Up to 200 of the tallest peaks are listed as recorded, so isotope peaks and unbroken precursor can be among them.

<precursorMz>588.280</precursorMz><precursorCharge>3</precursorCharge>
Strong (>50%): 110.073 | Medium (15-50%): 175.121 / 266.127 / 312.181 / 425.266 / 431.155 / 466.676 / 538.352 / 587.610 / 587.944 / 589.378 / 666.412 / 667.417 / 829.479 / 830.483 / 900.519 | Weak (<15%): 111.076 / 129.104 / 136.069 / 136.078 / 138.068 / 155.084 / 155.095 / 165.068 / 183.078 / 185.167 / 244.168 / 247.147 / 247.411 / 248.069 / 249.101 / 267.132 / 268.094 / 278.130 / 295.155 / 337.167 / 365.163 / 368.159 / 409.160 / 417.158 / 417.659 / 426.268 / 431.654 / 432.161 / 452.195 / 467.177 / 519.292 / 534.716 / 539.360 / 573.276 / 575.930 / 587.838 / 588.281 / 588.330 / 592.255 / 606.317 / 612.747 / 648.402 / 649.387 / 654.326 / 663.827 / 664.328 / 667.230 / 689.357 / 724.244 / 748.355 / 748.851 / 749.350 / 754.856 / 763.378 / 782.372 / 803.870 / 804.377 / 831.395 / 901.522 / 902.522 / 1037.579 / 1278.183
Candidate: (+43.01)-HQADAC(+57.02)HAYQIIHR
Estimated confidence: confident
Theoretical neutral mass: 1761.8118 Da
Intensity explained: 53%
Cleavages seen: 8 of 13
Protein match: Legumain (LGMN, Q99538)
Organism: Homo sapiens
Order taken from the database: H1-C6
Peak labels:
* 110.073 = imm. H
* 829.479 = y6
* 666.412 = y5
* 538.352 = y4
* 175.121 = y1
* 425.266 = y3
* 900.519 = y7
* 830.483 = y6 13C
* 312.181 = y2
* 667.417 = y5 13C
* 901.522 = y7 13C
* 136.078 = imm. Y
* 519.292 = y8(2+)
* 295.155 = y2-NH3
* 426.268 = y3 13C
* 1037.579 = y8
* 539.360 = y4 13C
* 649.387 = y5-NH3
* 902.522 = y7 13C2
* 111.076 = imm. H 13C

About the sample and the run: Organism(s): Homo sapiens. Digest: trypsin. Ion dissociation was performed by HCD.